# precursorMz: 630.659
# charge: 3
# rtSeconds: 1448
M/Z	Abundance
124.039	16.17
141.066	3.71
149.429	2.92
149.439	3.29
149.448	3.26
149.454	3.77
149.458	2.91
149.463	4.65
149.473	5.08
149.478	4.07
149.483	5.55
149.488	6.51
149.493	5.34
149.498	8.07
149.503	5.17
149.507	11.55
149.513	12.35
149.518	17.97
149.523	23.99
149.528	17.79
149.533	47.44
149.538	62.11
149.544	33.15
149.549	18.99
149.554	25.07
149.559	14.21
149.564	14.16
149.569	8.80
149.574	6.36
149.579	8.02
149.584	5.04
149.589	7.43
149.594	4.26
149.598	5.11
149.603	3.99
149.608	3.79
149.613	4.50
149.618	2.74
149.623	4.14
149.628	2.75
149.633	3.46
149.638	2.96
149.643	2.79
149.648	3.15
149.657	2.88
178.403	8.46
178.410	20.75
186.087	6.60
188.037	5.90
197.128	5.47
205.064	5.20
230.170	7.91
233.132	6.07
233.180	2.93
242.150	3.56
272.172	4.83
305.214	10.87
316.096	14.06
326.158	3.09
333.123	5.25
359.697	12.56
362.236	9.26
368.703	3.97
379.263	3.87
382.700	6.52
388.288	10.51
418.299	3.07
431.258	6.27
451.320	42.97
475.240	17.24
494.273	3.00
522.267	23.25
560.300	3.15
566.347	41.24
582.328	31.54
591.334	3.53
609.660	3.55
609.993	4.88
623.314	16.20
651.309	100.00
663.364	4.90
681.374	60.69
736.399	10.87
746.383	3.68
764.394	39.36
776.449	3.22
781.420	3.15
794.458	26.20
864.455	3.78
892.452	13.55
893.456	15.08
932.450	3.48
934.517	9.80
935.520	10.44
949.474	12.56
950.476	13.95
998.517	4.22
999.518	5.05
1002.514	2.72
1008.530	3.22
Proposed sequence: [+304.2071]-GC[+57.0215]EIQGM[+15.9949]LDDK[+304.2071] (confidence 99%)
Modifications: a TMTpro tag on the N-terminus, carbamidomethylation on C2, oxidation on M7 and a TMTpro tag on K11 | Molecular formula: C66[13C]14H134N16[15N]4O27S2 | Matched intensity: 42% | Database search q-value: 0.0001 | Species: Homo sapiens | Order taken from the database: none
Labelled peaks: cleaved tag at 305.214, QGM[+15.9949] internal at 333.123, b1 at 362.236, y1 at 451.320, a2 at 494.273, b2 at 522.267, y2 at 566.347, a3 at 623.314, b3 at 651.309, y3-18 at 663.364, y3 at 681.374, a4 at 736.399, b4-18 at 746.383, b4 at 764.394, y4-18 at 776.449, y4 at 794.458, a5 at 864.455, b5 at 892.452, b5 M+1 at 893.456, b6-17 at 932.450, y6-64 at 934.517, y6-64 M+1 at 935.520, b6 at 949.474, b6 M+1 at 950.476, y6 at 998.517, y6 M+1 at 999.518

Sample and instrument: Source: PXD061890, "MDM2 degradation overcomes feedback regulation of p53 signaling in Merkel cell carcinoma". Sample species: Homo sapiens. The enzyme used for digestion was trypsin. Fragment spectra were generated by HCD and measured on Orbitrap Fusion Lumos.